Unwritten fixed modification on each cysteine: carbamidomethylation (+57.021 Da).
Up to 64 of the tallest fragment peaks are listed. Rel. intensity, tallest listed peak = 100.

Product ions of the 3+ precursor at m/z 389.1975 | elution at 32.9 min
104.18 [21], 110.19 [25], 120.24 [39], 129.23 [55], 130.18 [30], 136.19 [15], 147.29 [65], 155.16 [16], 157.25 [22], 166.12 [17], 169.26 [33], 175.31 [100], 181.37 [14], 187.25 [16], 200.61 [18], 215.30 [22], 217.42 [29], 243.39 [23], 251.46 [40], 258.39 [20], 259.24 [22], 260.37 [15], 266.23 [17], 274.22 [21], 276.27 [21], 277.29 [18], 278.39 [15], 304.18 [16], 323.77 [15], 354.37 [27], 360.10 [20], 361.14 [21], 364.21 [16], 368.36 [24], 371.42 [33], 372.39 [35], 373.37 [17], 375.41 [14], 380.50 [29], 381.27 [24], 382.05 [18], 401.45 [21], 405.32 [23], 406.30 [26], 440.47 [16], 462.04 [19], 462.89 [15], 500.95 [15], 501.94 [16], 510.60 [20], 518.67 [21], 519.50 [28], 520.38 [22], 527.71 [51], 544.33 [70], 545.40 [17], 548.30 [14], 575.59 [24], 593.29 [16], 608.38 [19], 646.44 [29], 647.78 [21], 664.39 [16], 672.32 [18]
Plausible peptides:
1. QNTGTM(ox)RSVR [favoured, 70%]
2. none of these [outside chance, 30%]
Ion assignments: y1 = 175.31 | b5 2+ = 251.46 | y9 2+ = 519.50 | y3 = 361.14 | y2 = 274.22 | y5 = 664.39

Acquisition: Sample species: Mus musculus. The sample: material: retina; genotype: RhoP23H/WT heterozygous; health: retinitis pigmentosa model (autosomal dominant). The sample was digested using trypsin. For these measurements the instrument was Orbitrap Fusion Lumos and fragmentation was done by HCD. Fragment m/z values are accurate only to about 0.5.